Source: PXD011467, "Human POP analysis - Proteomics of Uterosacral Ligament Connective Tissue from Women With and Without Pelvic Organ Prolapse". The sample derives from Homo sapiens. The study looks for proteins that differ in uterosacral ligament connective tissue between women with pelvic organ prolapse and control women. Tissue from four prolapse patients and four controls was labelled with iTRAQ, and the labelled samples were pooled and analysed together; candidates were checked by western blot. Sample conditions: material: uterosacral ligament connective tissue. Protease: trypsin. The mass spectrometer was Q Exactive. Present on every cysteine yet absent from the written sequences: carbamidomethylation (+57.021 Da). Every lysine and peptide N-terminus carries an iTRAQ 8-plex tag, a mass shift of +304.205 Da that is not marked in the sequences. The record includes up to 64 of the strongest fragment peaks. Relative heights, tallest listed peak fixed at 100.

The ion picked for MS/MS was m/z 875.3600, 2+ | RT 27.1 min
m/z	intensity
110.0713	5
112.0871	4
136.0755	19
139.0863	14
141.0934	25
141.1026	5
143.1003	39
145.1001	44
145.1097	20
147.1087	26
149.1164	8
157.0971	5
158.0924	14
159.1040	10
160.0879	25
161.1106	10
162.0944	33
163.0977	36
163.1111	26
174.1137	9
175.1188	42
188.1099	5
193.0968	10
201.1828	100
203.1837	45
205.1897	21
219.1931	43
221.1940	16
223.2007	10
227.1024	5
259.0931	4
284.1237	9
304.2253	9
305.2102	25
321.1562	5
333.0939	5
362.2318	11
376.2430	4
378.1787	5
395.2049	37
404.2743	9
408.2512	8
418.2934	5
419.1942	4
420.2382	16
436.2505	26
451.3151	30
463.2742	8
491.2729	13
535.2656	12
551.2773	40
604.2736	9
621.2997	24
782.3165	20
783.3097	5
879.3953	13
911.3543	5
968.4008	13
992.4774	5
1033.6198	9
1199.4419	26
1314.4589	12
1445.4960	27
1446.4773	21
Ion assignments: 175.1188 y1 +R, 395.2049 y3 +GY, 621.2997 y5 +PE, 1199.4419 y9, 1314.4589 y10 +D, 436.2505 b1 +M, 551.2773 b2 +D, 158.0924 y1-NH3, 321.1562 y2-NH3, 378.1787 y3-NH3, 604.2736 y5-NH3, 408.2512 a1, 284.1237 internal PEG, 112.0871 R-NH3 immonium, 136.0755 Y immonium, 305.2102 whole tag
Assignment: MDCQ(deam)ECPEGYR (confidence 25%)
Observed mass: 1748.705 Da